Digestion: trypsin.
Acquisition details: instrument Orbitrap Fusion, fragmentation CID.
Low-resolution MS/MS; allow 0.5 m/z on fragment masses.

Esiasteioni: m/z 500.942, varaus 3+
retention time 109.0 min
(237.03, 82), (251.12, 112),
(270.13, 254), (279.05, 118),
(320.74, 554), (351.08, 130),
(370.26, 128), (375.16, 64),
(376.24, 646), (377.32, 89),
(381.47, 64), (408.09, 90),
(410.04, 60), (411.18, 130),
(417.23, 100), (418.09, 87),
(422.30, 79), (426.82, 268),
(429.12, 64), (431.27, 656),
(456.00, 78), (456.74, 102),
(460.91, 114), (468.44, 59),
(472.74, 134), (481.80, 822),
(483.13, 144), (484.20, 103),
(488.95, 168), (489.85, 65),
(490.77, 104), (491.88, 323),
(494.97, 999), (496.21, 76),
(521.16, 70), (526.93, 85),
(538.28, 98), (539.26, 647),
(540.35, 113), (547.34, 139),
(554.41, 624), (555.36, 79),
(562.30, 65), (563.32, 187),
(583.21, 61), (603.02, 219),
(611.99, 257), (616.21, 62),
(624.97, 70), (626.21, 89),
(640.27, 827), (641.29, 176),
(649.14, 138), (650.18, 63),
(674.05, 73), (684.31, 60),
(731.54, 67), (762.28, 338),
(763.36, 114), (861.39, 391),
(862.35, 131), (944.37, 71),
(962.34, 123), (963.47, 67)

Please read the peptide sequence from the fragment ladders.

At charge 3+, a precursor m/z of 500.942 gives a neutral mass of 1499.804 Da.

y ions: C-terminus first, starting mass water plus a proton (19.018):
y1 376.24: +357.22 = K(+229.16)
y2 539.26: +163.02 = Y
y3 640.27: +101.01 = T
How far from the last y ion to MH+? 860.54 = a gap, not read here

We read the b series from the N-terminus, starting from a proton (1.007):
b2 279.05: +278.04 = a gap consistent with D + Y, or F + M, or M + M(+15.99)
b3 408.09: +129.04 = E
b4 521.16: +113.07 = L/I
b5 649.14: +127.98 = Q
b6 762.28: +113.14 = L/I
b7 861.39: +99.11 = V
b8 962.34: +100.95 = T
What remains between the final b ion and the whole peptide (MH+, less water)? 520.46 = a gap consistent with K(+229.16) + Y

Together the steps give <gap 278.04>ELQLVTYK[TMT6plex], with each open stretch written as its mass. I and L are not distinguished.

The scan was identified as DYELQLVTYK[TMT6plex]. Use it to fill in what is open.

DY accounts for the 278.04 gap (calc. 278.090).
Peptide mass: 1499.807 Da (calculated).

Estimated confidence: 99%
Peak assignments: 251.12 = a2, 270.13 = y2++, 279.05 = b2, 320.74 = y3++, 370.26 = y4++, 376.24 = y1, 377.32 = y1 isotope, 408.09 = b3, 422.30 = b7-H2O++, 426.82 = y5++, 431.27 = b7++, 472.74 = b8-H2O++, 481.80 = b8++, 490.77 = y6++, 494.97 = p-H2O+++, 521.16 = b4, 538.28 = y7-H2O++, 539.26 = y2, 540.35 = y2 isotope, 547.34 = y7++, 554.41 = b9-H2O++, 563.32 = b9++, 611.99 = y8++, 640.27 = y3, 641.29 = y3 isotope, 649.14 = b5, 650.18 = b5 isotope, 684.31 = y9-H2O++, 762.28 = b6, 763.36 = b6 isotope, 861.39 = b7, 862.35 = b7 isotope, 944.37 = b8-H2O, 962.34 = b8